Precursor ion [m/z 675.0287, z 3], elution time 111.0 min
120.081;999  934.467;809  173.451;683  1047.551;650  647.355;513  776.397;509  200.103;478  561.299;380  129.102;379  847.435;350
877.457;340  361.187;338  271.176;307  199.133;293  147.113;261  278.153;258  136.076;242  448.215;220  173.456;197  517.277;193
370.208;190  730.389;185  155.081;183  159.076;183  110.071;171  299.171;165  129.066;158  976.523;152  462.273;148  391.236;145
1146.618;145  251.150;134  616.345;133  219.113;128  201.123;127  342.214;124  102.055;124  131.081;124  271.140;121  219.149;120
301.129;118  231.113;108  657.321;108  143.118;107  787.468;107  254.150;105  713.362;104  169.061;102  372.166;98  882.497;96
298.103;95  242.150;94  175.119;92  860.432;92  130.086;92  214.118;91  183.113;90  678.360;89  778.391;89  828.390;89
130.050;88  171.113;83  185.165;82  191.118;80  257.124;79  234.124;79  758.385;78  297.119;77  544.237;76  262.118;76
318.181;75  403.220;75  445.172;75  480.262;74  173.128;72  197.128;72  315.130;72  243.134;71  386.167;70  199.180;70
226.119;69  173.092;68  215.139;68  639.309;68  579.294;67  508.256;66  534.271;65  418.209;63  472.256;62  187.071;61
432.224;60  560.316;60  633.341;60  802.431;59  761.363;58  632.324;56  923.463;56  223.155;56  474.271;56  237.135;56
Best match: AGAVAFVNFVLSAEGQAIMK - almost certain, 99%
Calculated mass: 2022.0608 Da
Precursor mass error: +1.7 ppm
Matched intensity: 65%
Bonds covered: 17 of 19
Protein: Extracellular solute-binding protein, family 1 (SMUL_2868, A0AA86ANI4)
Labelled peaks: 102.055 (immonium E); 120.081 (immonium F); 129.066 (b2); 129.102 (y1-H2O); 130.086 (y1-NH3); 131.081 (SA-CO internal); 143.118 (AV-CO internal); 147.113 (y1); 159.076 (SA internal); 169.061 (EG-H2O internal); 171.113 (AV internal); 173.128 (LS-CO internal); 183.113 (LS-H2O internal); 187.071 (EG internal); 191.118 (AF-CO internal); 200.103 (b3); 201.123 (LS internal); 214.118 (VN internal); 219.113 (AF internal); 234.124 (NF-CO internal); 242.150 (AVA internal); 257.124 (GQA internal); 262.118 (NF internal); 271.176 (a4); 278.153 (y2); 297.119 (EGQ-H2O internal); 299.171 (b4); 315.130 (EGQ internal); 318.181 (VAF internal); 342.214 (a5); 361.187 (FVN internal); 370.208 (b5); 386.167 (AEGQ internal); 391.236 (y3); 432.224 (AFVN internal); 462.273 (y4); 474.271 (NFVL internal); 508.256 (FVNF internal); 517.277 (b6); 616.345 (b7); 647.355 (y6); 713.362 (b8-NH3); 730.389 (b8); 758.385 (y7-H2O); 776.397 (y7); 847.435 (y8); 860.432 (b9-NH3); 877.457 (b9); 934.467 (y9); 976.523 (b10); 1047.551 (y10); 1146.618 (y11)

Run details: Species listed for the study: Sulfurospirillum multivorans and Sulfurospirillum cavolei NBRC 109482. The sample: material: cells; extract: crude extract, short SDS gel cleanup. Digestion was done with trypsin. Measured on Orbitrap Fusion (HCD).